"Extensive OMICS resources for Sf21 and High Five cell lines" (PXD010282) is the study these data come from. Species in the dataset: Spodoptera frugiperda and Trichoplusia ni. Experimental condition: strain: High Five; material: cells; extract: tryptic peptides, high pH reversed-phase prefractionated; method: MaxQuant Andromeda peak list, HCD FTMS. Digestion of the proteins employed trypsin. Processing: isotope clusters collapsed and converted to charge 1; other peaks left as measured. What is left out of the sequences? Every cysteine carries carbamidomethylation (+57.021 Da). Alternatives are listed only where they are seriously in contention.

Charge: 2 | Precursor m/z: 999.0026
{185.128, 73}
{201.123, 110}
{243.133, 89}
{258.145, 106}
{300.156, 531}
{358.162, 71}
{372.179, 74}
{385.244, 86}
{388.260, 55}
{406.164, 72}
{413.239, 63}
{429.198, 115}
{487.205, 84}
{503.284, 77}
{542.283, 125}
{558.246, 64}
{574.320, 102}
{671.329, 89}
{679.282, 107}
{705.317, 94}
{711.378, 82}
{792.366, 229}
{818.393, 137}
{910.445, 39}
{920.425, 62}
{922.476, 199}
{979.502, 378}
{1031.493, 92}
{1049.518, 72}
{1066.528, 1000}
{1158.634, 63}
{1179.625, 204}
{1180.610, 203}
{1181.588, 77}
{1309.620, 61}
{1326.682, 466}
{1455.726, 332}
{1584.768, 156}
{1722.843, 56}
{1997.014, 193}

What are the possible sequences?
  LADLEEFISGPNHADIQK (99%)

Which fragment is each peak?
mz,ion
185.128,b2+
201.123,internal-IS
243.133,internal-LE
258.145,y2-NH3+
300.156,b3+
358.162,internal-DLE
372.179,internal-LEE
385.244,a4+
388.260,y3+
406.164,internal-EEF
413.239,b4+
429.198,internal-ADLE
487.205,internal-DLEE
503.284,y4+
542.283,b5+
574.320,y5+
671.329,b6+
711.378,y6+
818.393,b7+
922.476,y8+
979.502,y9+
1066.528,y10+
1179.625,y11+
1326.682,y12+
1455.726,y13+
1584.768,y14+
1722.843,b16+
1997.014,prec+